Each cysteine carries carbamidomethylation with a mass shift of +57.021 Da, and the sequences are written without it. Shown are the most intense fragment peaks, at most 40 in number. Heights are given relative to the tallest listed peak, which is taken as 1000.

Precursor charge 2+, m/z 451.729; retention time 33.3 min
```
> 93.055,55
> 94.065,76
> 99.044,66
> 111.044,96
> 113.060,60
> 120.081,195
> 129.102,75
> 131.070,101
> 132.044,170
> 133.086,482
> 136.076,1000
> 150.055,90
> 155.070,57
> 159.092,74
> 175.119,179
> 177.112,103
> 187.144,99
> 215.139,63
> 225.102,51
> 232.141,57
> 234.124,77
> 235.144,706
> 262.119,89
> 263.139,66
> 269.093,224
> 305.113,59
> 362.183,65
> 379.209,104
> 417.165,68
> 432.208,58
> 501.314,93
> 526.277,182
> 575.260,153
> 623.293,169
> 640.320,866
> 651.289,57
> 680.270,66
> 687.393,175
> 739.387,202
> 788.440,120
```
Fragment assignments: 175.119 -> y1, 232.141 -> y2, 379.209 -> y3, 526.277 -> y4, 640.320 -> y5, 739.387 -> y6, 263.139 -> b2, 362.183 -> y3-NH3, 623.293 -> y5-NH3, 235.144 -> a2, 234.124 -> int(NF-CO), 262.119 -> int(NF), 120.081 -> imm(F), 136.076 -> imm(Y)
Call: YVNFFGR
Assignment confidence: very strong
Modifications: none; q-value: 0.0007; Source protein: GH12965p (Dmel\CG11127, Q7JRM5); Residues: 36-42; Taxon: Drosophila melanogaster

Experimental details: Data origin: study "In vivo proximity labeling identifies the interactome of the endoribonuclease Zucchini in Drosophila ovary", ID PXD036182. Species: Drosophila melanogaster. Experimental condition: material: ovary; extract: streptavidin-enriched biotinylated peptides. Proteins were proteolysed with trypsin. Precursors were fragmented using HCD; instrument: Orbitrap Eclipse.